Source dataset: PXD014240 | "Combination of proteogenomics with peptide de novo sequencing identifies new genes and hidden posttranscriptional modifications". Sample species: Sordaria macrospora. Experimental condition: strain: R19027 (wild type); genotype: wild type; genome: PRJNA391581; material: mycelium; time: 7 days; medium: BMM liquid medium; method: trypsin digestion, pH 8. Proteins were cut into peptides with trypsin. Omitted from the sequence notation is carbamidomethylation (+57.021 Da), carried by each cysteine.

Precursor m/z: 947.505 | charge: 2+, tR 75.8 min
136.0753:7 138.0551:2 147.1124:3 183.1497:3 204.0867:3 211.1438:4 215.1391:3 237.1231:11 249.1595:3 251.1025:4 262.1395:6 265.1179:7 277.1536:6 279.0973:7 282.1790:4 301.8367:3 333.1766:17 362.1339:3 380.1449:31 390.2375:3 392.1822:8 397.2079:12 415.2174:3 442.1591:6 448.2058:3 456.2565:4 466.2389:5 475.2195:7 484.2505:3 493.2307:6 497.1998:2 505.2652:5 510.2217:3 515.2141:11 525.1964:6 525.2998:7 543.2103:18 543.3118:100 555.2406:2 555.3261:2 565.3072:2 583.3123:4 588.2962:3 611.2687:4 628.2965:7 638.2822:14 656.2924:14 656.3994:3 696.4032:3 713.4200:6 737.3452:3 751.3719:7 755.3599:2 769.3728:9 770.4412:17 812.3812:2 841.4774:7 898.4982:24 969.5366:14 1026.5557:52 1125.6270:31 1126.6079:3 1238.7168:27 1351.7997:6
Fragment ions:
| m/z | ion |
|---|---|
| 147.11 | y(1) +K |
| 262.14 | y(2) +D |
| 333.18 | y(3) +A |
| 543.31 | y(5) +PI |
| 656.40 | y(6) +I |
| 713.42 | y(7) +G |
| 770.44 | y(8) +G |
| 841.48 | y(9) +A |
| 898.50 | y(10) +G |
| 969.54 | y(11) +A |
| 1026.56 | y(12) +G |
| 1125.63 | y(13) +V |
| 1238.72 | y(14) +I |
| 1351.80 | y(15) +I |
| 265.12 | b(2) +TY |
| 380.14 | b(3) +D |
| 543.21 | b(4) +Y |
| 656.29 | b(5) +I |
| 769.37 | b(6) +I |
| 525.30 | y(5)-H2O |
| 505.27 | y(12)-NH3++ |
| 362.13 | b(3)-H2O |
| 525.20 | b(4)-H2O |
| 638.28 | b(5)-H2O |
| 751.37 | b(6)-H2O |
| 237.12 | a(2) |
| 515.21 | a(4) |
| 628.30 | a(5) |
| 183.15 | int. IP-CO |
| 211.14 | int. IP |
| 249.16 | int. YI-CO |
| 251.10 | int. YD-CO |
| 277.15 | int. YI |
| 279.10 | int. YD |
| 282.18 | int. PIA |
| 390.24 | int. YII |
| 392.18 | int. DYI |
| 397.21 | int. PIAD |
| 442.16 | int. YDY |
| 555.24 | int. YDYI |
| 136.08 | imm. Y |
Putative IDs:
1. TYDYIIVGAGAGGIPIADK, 0.99
Modified residues: none
Molecular formula: C87H136N20O27
Theoretical neutral mass: 1892.9884 Da
Cleavages seen: 16 of 18
Measured neutral mass: 1892.995 Da
Residues the ladder does not order: T1-Y2, P15-I16